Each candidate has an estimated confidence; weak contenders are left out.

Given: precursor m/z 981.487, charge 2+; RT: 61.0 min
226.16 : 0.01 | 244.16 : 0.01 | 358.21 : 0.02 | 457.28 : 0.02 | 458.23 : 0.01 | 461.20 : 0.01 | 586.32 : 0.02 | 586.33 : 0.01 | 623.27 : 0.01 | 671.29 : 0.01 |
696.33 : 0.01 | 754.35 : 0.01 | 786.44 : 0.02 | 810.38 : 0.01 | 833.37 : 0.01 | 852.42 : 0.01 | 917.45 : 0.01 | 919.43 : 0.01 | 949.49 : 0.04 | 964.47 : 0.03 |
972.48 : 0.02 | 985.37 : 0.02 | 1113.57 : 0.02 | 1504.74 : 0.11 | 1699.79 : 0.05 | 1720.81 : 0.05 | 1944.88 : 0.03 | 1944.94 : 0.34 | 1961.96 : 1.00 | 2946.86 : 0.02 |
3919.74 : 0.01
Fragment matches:
y2-H2O+ 226.16
y2+ 244.16
y3+ 358.21
y4+ 457.28
b4+ 458.23
y5+ 586.32
b11-H2O++ 623.27
b7-NH3+ 696.33
y7+ 786.44
y14++ 810.38
b8-NH3+ 833.37
y16++ 917.45
y8+ 949.49
p-H2O++ 972.48
y13+ 1504.74
y15+ 1720.81
p+ 1961.96
Suggested sequence: QLTDPSAHYYSLEVNPK (99%)
Molecular formula: C88H132N22O29
Share of listed intensity explained: 71%
Cleavages seen: 10 of 16
Taxon: Schizosaccharomyces pombe
Neutral mass: 1960.959 Da

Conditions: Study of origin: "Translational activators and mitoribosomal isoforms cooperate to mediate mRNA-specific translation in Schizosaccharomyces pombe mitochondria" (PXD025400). Organism: Schizosaccharomyces pombe 927. Conditions of this sample: material: mitochondria; extract: anti-cMyc immunoprecipitate. Enzyme used for proteolysis: trypsin. MS instrument: timsTOF Pro.